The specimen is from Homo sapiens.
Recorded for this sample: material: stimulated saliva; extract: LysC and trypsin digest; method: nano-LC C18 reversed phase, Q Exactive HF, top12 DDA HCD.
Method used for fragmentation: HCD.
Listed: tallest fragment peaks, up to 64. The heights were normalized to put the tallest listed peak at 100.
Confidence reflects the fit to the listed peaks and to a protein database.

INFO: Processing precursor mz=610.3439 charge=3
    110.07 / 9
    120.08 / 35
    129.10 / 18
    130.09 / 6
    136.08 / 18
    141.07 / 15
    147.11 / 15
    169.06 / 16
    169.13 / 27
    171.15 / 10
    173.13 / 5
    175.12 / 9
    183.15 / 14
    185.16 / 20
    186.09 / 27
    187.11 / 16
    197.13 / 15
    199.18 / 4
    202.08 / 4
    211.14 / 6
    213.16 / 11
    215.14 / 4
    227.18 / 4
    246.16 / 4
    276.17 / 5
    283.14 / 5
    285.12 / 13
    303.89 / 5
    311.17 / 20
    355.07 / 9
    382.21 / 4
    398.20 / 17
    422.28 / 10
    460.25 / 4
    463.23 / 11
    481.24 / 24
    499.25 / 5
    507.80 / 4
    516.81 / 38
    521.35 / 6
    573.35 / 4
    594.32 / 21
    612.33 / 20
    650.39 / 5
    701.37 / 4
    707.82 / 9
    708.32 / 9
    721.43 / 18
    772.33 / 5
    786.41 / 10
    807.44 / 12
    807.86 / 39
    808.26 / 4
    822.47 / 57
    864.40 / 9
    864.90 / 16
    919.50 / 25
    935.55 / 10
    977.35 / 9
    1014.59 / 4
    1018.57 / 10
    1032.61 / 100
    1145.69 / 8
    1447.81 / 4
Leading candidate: ANPVNSTIPITAEVFKK [0.99]
Monoisotopic mass: 1828.0094 Da
Error: +0.2 ppm
Matched intensity: 59%
From protein: Malate dehydrogenase, mitochondrial (MDH2, P40926)
Species: Homo sapiens
Neutral mass: 1828.010 Da
Order not shown by the fragments: A1-N2, N5-T7, F15-K16
Explained peaks: 1032.61 = y9; 822.47 = y7; 516.81 = y9++; 120.08 = imm. F; 186.09 = b2; 169.13 = internal-PV-CO; 311.17 = internal-NPV; 612.33 = internal-PVNSTI; 129.10 = y1-H2O; 721.43 = y6; 398.20 = internal-PVNS; 169.06 = b2-NH3; 147.11 = y1; 197.13 = internal-PV; 183.15 = internal-IP-CO; 935.55 = y8; 422.28 = y3; 1145.69 = y10; 211.14 = internal-IP; 521.35 = y4; 130.09 = y1-NH3; 283.14 = b3; 650.39 = y5; 276.17 = internal-FK; 499.25 = internal-PVNST; 507.80 = y9-H2O++; 382.21 = b4; 573.35 = y10++; 1014.59 = y9-H2O; 202.08 = internal-NS; 215.14 = internal-TI; 1447.81 = y13